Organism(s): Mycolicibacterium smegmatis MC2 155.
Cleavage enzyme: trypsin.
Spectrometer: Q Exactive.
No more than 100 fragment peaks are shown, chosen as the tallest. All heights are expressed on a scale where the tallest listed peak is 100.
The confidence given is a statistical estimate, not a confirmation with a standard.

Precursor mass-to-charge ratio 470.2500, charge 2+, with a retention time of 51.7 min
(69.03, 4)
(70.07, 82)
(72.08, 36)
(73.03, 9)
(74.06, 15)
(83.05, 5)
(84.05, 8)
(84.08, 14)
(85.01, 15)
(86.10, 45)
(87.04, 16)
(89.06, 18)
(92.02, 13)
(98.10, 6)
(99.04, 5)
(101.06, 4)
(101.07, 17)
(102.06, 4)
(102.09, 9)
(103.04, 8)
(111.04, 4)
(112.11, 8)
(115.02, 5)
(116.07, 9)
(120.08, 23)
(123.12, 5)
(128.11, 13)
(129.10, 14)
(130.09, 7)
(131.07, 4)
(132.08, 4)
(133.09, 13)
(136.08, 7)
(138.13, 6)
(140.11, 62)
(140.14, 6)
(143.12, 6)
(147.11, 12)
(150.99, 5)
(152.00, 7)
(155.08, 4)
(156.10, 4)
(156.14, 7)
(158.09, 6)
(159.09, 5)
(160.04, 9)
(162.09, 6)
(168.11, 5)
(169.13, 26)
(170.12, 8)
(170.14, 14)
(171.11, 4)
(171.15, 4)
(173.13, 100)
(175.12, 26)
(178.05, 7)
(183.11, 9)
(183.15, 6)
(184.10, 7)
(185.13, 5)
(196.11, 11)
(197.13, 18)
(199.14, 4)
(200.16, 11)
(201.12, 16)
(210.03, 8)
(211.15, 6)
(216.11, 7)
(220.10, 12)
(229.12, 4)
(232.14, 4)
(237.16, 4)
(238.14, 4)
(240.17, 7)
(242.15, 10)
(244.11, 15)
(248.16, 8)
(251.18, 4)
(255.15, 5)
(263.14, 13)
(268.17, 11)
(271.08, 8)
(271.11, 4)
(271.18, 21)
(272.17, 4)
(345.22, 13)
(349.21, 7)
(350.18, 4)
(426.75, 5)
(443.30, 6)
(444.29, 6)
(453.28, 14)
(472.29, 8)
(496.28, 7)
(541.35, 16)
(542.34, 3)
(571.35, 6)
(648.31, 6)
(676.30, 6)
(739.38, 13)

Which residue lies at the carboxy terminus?
Lysine, K.

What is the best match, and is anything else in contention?
TVGWFTTK
How sure: high, 99%

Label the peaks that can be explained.
72.08 [immonium V] | 74.06 [a1] | 84.08 [immonium K-NH3] | 120.08 [immonium F] | 129.10 [y1-H2O] | 130.09 [y1-NH3] | 147.11 [y1] | 159.09 [immonium W] | 173.13 [a2] | 183.11 [b2-H2O] | 201.12 [b2] | 248.16 [y2] | 349.21 [y3] | 496.28 [y4] | 739.38 [y6]

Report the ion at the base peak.
The peak at m/z 173.13 is the ion a2, which here means the first 2 residues (TV), charge 1+, minus CO.